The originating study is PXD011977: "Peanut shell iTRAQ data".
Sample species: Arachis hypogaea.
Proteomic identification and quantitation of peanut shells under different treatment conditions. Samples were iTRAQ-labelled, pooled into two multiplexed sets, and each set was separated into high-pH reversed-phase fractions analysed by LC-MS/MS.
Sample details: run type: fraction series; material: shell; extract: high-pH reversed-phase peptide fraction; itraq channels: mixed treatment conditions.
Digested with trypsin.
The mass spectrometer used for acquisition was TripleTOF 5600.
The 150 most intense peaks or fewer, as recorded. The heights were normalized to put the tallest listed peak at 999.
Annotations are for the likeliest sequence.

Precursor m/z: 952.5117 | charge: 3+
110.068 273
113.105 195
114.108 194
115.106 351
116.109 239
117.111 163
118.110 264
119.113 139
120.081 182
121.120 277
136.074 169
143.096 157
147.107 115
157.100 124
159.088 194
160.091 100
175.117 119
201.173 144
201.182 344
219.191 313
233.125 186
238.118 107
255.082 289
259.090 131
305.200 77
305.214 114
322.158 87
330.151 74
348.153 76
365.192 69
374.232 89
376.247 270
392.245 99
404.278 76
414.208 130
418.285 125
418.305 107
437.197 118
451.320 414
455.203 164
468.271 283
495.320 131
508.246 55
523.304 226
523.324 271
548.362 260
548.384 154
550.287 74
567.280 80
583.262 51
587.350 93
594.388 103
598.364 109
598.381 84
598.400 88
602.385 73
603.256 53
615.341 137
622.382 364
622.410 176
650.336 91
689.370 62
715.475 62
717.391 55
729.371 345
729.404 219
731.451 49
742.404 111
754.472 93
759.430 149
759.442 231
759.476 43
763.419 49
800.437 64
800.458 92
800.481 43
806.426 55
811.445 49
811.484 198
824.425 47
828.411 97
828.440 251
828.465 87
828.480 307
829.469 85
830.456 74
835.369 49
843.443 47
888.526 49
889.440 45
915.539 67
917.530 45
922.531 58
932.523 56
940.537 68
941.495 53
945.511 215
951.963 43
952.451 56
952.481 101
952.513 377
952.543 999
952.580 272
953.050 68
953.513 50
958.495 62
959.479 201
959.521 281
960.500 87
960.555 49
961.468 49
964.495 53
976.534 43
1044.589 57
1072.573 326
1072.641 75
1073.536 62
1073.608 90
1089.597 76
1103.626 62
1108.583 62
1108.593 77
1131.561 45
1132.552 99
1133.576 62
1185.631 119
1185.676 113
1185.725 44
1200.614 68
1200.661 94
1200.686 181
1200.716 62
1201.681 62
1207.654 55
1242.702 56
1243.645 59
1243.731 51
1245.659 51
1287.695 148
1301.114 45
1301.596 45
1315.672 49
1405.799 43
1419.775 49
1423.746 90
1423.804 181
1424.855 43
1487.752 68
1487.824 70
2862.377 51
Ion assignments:
y1 +K[+304.2054]: 451.32
y2 +F: 598.38
y4 +GV: 754.47
y5 +G: 811.48
y6 +E: 940.54
y8 +PY: 1200.66
y9 +S: 1287.70
b1 +[+304.2054]-Y: 468.27
b2 +F: 615.34
b3 +N: 729.37
b4 +V: 828.47
b5 +M: 959.48
b6 +I: 1072.57
b7 +L: 1185.68
b8 +G: 1242.70
y6-H2O: 922.53
y19-H2O++: 1185.63
b5-H2O: 941.50
b10-NH3: 1423.75
a2: 587.35
a4: 800.46
precursor+++: 952.51
internal SPY: 348.15
Y immonium: 136.07
whole tag: 305.21
tag reporter: 113.11
tag reporter: 114.11
tag reporter: 115.11
tag reporter: 116.11
tag reporter: 117.11
tag reporter: 118.11
tag reporter: 119.11
tag reporter: 121.12
b4 iso1: 829.47
Match: [+304.2054]-YFNVMILGPTQSPYEGGVFK[+304.2054] (confident, 99%)
Modified residues: an iTRAQ 8-plex tag on the N-terminus and an iTRAQ 8-plex tag on K20
Molecular formula: C120[13C]14H203N29[15N]2O35S
Theoretical neutral mass: 2854.5189 Da
Precursor error: -2.0 ppm
Bonds covered: 15 of 19
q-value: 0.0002
Neutral mass: 2854.513 Da
Residues whose order the peaks leave open: P9-Q11, P13-Y14, G17-V18